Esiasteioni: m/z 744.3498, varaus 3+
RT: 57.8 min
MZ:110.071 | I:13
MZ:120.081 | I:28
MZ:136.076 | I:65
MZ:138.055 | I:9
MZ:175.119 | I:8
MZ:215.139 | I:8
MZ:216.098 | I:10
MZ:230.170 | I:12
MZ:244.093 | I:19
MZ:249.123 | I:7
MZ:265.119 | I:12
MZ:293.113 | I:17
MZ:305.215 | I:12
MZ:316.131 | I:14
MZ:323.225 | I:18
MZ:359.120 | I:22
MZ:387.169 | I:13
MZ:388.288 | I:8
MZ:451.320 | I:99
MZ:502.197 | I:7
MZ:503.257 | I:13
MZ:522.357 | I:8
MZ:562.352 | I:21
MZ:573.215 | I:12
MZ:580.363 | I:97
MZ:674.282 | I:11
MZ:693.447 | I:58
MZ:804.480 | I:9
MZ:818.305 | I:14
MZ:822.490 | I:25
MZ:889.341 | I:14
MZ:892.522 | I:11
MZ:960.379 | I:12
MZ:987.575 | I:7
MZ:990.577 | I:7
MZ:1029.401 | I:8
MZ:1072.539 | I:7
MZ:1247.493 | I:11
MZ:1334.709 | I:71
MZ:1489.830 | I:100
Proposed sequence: NEDVDPM[+15.9949]AASAEYELEK[+304.2071] (0.80) / NEDVDP[+15.9949]MAASAEYELEK[+304.2071] (0.10)
Same sequence; the site is what is uncertain.
Source protein: Neurabin-2 (Ppp1r9b, O35274)
Taxon: Rattus norvegicus
Observed mass: 2230.028 Da
Peak identities for the first candidate:
451.320: y1
580.363: y2
136.076: imm. Y
693.447: y3
822.490: y4
359.120: b3
562.352: y2-H2O
244.093: b2
293.113: int. EY
316.131: int. PM[+15.9949]A
387.169: int. PM[+15.9949]AA
305.215: whole tag
265.119: int. EY-CO
573.215: b5
216.098: a2
804.480: y4-H2O

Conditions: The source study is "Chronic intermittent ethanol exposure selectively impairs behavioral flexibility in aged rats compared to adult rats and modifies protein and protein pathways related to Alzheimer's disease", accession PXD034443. Taxon: Rattus norvegicus. The sample: material: hippocampus; time: young adult (8 weeks old at start); tmt mix: ethanol gavage and water gavage rats; fraction: 22. Protease used: trypsin. Instrument used: Q Exactive HF.